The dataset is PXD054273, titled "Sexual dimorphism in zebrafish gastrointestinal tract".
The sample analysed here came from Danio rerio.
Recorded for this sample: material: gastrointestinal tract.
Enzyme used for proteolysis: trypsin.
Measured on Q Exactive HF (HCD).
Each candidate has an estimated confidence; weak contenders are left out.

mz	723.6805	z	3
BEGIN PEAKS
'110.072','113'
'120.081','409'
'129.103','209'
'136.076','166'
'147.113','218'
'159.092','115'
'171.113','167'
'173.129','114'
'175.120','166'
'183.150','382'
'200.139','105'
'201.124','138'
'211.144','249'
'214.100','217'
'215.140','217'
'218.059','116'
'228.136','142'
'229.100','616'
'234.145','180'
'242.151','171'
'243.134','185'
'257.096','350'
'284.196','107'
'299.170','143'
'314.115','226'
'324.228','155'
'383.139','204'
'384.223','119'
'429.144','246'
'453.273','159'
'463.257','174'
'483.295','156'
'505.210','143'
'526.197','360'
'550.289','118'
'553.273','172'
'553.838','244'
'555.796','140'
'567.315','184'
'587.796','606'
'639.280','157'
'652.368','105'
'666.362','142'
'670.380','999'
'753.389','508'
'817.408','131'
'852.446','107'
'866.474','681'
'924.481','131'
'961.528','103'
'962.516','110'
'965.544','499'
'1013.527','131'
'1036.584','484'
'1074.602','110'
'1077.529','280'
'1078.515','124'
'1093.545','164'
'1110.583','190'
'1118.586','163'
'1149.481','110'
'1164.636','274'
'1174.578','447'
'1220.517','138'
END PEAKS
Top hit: C[+39.9949]LGDPLLENPPYM[+15.9949]PPLESK
Est. probability: 85%
PTMs: cyclised carbamidomethylation on C1 and oxidation on M13
Precursor mass error: +1.2 ppm
Explained intensity: 44%
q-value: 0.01
Organism: Danio rerio
Measured neutral mass: 2168.020 Da
Residues whose order the peaks leave open: L7-N9, P11-Y12, P14-E17
Matched peaks: 129.103 is y1-H2O+, 136.076 is imm. Y, 147.113 is y1+, 229.100 is a2+, 234.145 is y2+, 257.096 is b2+, 314.115 is b3+, 324.228 is int PLL, 429.144 is b4+, 453.273 is int PLLE, 505.210 is int PPYM[+15.9949], 526.197 is b5+, 555.796 is y10-CH4SO++, 567.315 is int PLLEN, 587.796 is y10++, 639.280 is b6+, 652.368 is y6-H2O+, 670.380 is y6+, 817.408 is y7+, 1013.527 is y18++, 1077.529 is y9+, 1110.583 is y10-CH4SO+, 1174.578 is y10+